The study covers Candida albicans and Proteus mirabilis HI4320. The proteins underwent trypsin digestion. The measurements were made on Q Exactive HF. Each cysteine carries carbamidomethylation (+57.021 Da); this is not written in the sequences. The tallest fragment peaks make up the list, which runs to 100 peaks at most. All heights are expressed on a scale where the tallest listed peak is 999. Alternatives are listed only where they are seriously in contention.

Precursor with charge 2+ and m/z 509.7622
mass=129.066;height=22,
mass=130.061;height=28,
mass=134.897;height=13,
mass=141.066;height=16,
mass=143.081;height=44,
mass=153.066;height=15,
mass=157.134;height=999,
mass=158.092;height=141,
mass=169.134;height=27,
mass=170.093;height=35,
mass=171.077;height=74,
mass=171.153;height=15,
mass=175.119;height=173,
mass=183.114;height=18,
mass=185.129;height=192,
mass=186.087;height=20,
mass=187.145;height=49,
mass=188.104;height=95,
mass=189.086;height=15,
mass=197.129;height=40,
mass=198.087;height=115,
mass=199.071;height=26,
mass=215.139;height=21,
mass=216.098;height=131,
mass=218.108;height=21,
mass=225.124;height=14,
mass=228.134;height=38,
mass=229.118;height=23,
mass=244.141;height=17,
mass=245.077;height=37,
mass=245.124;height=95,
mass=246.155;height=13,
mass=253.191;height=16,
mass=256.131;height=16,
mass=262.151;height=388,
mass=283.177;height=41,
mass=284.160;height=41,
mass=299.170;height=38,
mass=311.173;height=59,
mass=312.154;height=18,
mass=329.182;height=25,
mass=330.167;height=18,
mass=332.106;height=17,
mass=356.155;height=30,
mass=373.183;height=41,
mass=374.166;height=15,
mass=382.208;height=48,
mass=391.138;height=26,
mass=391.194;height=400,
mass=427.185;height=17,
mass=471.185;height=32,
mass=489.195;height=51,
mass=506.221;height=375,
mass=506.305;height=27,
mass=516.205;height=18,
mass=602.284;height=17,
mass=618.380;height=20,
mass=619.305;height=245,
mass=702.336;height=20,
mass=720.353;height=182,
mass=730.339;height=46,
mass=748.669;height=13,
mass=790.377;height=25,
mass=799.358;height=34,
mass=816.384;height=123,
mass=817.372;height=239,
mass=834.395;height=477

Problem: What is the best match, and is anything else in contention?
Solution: AINTIDESR
Probability correct: 0.99

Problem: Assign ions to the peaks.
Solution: 157.134 is a2, 158.092 is y1-NH3, 175.119 is y1, 185.129 is b2, 187.145 is TI-CO internal, 188.104 is NT-CO internal, 197.129 is TI-H2O internal, 198.087 is NT-H2O internal, 215.139 is TI internal, 216.098 is NT internal, 228.134 is IN internal, 229.118 is ID internal, 244.141 is y2-H2O, 245.077 is DE internal, 245.124 is y2-NH3, 262.151 is y2, 299.170 is b3, 311.173 is INT-H2O internal, 312.154 is TID-H2O internal, 329.182 is INT internal, 330.167 is TID internal, 332.106 is DES internal, 373.183 is y3-H2O, 374.166 is y3-NH3, 382.208 is b4-H2O, 391.194 is y3, 489.195 is y4-NH3, 506.221 is y4, 602.284 is y5-NH3, 619.305 is y5, 702.336 is y6-H2O, 720.353 is y6, 816.384 is y7-H2O, 817.372 is y7-NH3, 834.395 is y7

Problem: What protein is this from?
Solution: Flagellin 1 (fliC1, P42272, Proteus mirabilis), residues 285 to 293 (not unique: other genes encoding it, 1).

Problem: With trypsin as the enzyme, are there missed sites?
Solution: No.